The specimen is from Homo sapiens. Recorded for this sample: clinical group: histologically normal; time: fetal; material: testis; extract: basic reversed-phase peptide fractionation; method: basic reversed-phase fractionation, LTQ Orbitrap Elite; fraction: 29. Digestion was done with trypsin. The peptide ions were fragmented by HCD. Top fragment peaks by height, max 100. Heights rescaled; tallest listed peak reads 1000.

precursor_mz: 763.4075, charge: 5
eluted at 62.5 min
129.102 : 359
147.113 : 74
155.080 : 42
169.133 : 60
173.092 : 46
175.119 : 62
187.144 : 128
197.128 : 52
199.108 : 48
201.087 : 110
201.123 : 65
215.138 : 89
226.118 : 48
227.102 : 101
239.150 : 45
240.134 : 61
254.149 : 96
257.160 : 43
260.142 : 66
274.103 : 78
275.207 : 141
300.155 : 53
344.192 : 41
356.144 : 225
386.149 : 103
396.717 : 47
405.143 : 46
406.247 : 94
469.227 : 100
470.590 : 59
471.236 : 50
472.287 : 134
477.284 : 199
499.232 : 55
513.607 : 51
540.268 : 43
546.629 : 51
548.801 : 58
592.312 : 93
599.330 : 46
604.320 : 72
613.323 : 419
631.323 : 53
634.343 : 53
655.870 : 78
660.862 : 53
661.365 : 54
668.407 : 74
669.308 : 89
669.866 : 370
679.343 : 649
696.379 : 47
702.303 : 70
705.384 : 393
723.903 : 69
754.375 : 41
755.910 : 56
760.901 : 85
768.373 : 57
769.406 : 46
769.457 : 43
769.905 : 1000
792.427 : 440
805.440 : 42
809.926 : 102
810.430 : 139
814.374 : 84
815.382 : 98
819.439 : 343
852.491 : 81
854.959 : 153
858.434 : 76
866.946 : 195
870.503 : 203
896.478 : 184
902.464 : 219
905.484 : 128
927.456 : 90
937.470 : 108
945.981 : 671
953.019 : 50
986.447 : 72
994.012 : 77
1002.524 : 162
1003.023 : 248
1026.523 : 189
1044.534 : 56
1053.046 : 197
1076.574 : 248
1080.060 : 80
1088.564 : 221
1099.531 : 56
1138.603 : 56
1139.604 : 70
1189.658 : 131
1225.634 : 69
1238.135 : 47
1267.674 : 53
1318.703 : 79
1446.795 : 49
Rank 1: KQSKPVTTPEEIAQ[+0.9840]VATISANGDKEIGNIISDAMKK [99%]
Formula: C163H278N44O58S | Monoisotopic mass: 3811.9877 Da | Explained intensity: 86% | Backbone bonds with an ion: 29 of 35 | Protein: 60 kDa heat shock protein, mitochondrial (HSPD1, P10809) | Order not fixed by the main ion series: K1-Q2, P5-V6, P9-E10, G22-D23, G27-I29
Peak assignments: 769.905 [b14²⁺], 945.981 [y18²⁺], 679.343 [y6], 792.427 [y7], 613.323 [b11²⁺], 705.384 [b13²⁺], 669.866 [b12²⁺], 129.102 [y1-H2O], 819.439 [b15²⁺], 1003.023 [y19²⁺ 13C], 1076.574 [y10], 356.144 [PEE internal], 1088.564 [y21²⁺], 902.464 [y17²⁺], 870.503 [b8], 477.284 [y4], 1053.046 [y20²⁺], 866.946 [y16²⁺], 896.478 [b17-H2O²⁺], 1002.524 [y19²⁺], 854.959 [b16²⁺], 275.207 [y2], 810.430 [b15-H2O²⁺], 472.287 [b4], 1189.658 [y11], 187.144 [TI-CO internal], 905.484 [b17²⁺], 201.087 [AQ[+0.9840] internal], 937.470 [y18-NH3²⁺], 809.926 [y15²⁺], 227.102 [PE internal], 469.227 [PEEI internal], 406.247 [y3], 592.312 [y5], 669.308 [PEEIAQ[+0.9840] internal], 215.138 [TI internal], 760.901 [b14-H2O²⁺], 852.491 [b8-H2O], 1080.060 [y21-NH3²⁺], 1318.703 [y12], 274.103 [SDA internal], 994.012 [y19-NH3²⁺], 858.434 [y16-NH3²⁺], 668.407 [b6], 147.113 [y1], 604.320 [b11-H2O²⁺], 1225.634 [b11], 723.903 [y13²⁺], 260.142 [MK internal], 201.123 [VT internal], 240.134 [b2-NH3], 169.133 [PV-CO internal], 470.590 [b13³⁺], 548.801 [b10²⁺], 1044.534 [y20-NH3²⁺], 661.365 [b12-H2O²⁺ 13C], 300.155 [TTP internal], 660.862 [b12-H2O²⁺], 197.128 [PV internal], 513.607 [b14³⁺], 546.629 [b15³⁺], 953.019 [b18-H2O²⁺], 1446.795 [y13], 199.108 [TP internal], 396.717 [y7²⁺], 696.379 [b13-H2O²⁺], 1238.135 [y24²⁺], 405.143 [SDAM internal], 173.092 [AT internal], 257.160 [b2], 769.457 [b7], 540.268 [PEEIA internal], 155.080 [AT-H2O internal], 344.192 [b3]